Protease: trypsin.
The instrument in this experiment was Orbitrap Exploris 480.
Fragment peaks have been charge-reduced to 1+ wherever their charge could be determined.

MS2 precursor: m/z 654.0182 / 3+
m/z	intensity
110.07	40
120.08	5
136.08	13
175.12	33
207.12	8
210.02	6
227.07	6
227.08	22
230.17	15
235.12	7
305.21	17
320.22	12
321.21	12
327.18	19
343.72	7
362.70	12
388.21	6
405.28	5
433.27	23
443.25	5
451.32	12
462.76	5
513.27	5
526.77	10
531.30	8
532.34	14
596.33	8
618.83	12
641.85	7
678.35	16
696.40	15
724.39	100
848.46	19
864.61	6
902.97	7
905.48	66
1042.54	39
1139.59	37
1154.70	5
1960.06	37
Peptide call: [+304.2071]-QYGAPPHGGIAFGLDR
Confidence: near certain, 99%
PTMs: a TMTpro tag on the N-terminus | Elemental formula: C83[13C]7H135N23[15N]2O24 | Intensity explained: 67% | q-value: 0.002 | Residues whose order the peaks leave open: G3-A4, G9-I10, A11-D15
Matched peaks: 110.07: H immonium; 120.08: F immonium; 136.08: Y immonium; 175.12: y(1); 207.12: int. PH-CO; 235.12: int. PH; 305.21: cleaved tag; 405.28: a(1); 433.27: b(1); 596.33: b(2); 618.83: y(12)++; 641.85: b(10)++; 678.35: y(6); 696.40: a(4); 724.39: b(4); 848.46: y(8); 905.48: y(9); 1042.54: y(10); 1139.59: y(11)